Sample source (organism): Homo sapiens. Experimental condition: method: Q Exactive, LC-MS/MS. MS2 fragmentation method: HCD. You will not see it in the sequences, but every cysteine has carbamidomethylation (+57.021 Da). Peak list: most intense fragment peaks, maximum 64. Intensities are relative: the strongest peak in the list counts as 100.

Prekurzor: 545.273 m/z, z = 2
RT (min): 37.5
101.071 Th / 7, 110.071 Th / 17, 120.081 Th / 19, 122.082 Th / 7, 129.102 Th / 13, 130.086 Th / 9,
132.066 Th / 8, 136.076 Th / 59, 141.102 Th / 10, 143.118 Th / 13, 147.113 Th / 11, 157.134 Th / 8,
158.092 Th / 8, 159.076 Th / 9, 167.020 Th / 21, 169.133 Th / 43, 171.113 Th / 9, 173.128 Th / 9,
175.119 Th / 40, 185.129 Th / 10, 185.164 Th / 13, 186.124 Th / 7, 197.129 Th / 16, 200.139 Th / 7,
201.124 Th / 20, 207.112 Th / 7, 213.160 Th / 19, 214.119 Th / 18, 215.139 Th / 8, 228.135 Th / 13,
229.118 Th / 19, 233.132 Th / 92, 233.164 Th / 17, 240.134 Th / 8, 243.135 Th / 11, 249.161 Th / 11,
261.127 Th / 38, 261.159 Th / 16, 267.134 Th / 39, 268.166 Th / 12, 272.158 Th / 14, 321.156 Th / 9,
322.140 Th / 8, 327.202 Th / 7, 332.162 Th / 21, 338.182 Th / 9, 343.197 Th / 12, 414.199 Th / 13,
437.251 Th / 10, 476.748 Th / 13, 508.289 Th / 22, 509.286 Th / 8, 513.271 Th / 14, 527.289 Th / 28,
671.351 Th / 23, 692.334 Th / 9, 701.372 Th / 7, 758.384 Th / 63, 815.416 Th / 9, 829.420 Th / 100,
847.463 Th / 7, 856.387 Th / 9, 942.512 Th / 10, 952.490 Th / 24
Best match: M(ox)LASYAVYR (almost certain, 99%)
Mods: oxidation on M1 | Monoisotopic mass: 1088.5325 Da | Intensity explained: 53% | Bond coverage: 8 of 8
Peak assignments:
ion	m/z
imm Y	136.076
int AV-CO	143.118
int LA-CO	157.134
y1-NH3+	158.092
int AS	159.076
int AV	171.113
y1+	175.119
int LA	185.129
b2-CH4SO+	197.129
a2+	233.132
b2+	261.127
b3-CH4SO+	268.166
int LAS	272.158
y2-NH3+	321.156
int ASY	322.140
b3+	332.162
y2+	338.182
y3+	437.251
y4+	508.289
precursor-CH4SO++	513.271
y5+	671.351
y6+	758.384
y7+	829.420
y8+	942.512